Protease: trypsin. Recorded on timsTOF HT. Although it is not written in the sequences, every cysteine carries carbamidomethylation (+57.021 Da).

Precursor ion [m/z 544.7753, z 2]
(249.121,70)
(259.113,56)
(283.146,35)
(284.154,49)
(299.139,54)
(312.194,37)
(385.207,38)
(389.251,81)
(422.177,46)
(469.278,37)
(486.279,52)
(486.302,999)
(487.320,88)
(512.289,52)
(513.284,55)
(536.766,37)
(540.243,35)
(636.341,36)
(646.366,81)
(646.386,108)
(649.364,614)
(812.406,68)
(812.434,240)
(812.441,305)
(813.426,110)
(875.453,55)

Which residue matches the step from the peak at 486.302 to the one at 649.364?
Taking the difference yields 163.062, in agreement with tyrosine (Y), residue mass 163.063.

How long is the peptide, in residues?
8 residues long.

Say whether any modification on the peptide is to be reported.
No modifications to list.

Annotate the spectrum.
y3 +ITR (389.251), y4 +P (486.302), y5 +Y (649.364), y6 +Y (812.434), y4-NH3 (469.278), b3-H2O (422.177), a2 (249.121), int PIT (312.194)

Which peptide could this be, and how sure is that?
EFYYPITR, 99%